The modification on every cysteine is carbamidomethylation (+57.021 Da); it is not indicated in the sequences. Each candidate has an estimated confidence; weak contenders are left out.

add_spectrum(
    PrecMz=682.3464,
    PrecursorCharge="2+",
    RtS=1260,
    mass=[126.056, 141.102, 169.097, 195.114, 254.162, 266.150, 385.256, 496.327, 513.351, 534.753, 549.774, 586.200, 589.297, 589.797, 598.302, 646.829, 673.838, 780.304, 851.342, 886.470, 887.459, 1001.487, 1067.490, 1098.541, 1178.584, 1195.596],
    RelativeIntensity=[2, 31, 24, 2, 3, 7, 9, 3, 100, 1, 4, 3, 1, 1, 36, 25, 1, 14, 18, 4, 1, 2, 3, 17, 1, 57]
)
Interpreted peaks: 513.351 y4, 1195.596 y10, 598.302 y10++, 141.102 a2, 646.829 y11++, 169.097 b2, 851.342 b8, 1098.541 y9, 266.150 b3, 549.774 y9++, 886.470 y7, 254.162 int(PR), 586.200 int(PDEED), 496.327 y4-NH3, 195.114 int(PP), 1001.487 y8, 589.797 y10-H2O++ isotope, 589.297 y10-H2O++, 673.838 parent-NH3++
Suggested sequence: APPPDEEDPRLK (99%)
Chemical formula: C59H94N16O21; Monoisotopic mass: 1362.6779 Da; Intensity explained: 92%; Cleavages seen: 6 of 11; Measured neutral mass: 1362.678 Da; Order not fixed by the main ion series: E6-D8, P9-K12

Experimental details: Biological source: Homo sapiens. Cleavage enzyme: trypsin. The technique used to fragment the peptides was HCD.